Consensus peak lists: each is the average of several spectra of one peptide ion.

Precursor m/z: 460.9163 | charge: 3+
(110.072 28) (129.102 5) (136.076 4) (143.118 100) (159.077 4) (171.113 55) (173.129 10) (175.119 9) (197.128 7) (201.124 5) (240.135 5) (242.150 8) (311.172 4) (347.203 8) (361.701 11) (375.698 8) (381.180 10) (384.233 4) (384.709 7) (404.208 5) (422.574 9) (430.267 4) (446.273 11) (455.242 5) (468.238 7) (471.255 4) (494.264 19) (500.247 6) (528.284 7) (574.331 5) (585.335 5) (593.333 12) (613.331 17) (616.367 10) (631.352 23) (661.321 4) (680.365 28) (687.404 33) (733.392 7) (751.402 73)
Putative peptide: DDRLIHGQVATR
Reliability: very strong
Theoretical neutral mass: 1379.7270 Da
Matched intensity: 27%
Source protein: PTS system mannose-specific EIIAB component (manX, P69797)
Organism: Escherichia coli
Order not shown by the fragments: R3-L4, A10-T11
Fragment assignments:
110.072 immonium H
175.119 y1
347.203 y3
375.698 b6²⁺
384.233 y10³⁺
384.709 y7²⁺
404.208 b7²⁺
422.574 y11³⁺
446.273 y4
455.242 precursor-NH3³⁺
468.238 b8²⁺
500.247 b4
574.331 y5
585.335 a5
613.331 b5
631.352 y6

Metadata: In terms of species, the sample is from Escherichia coli. The method of fragmentation was HCD.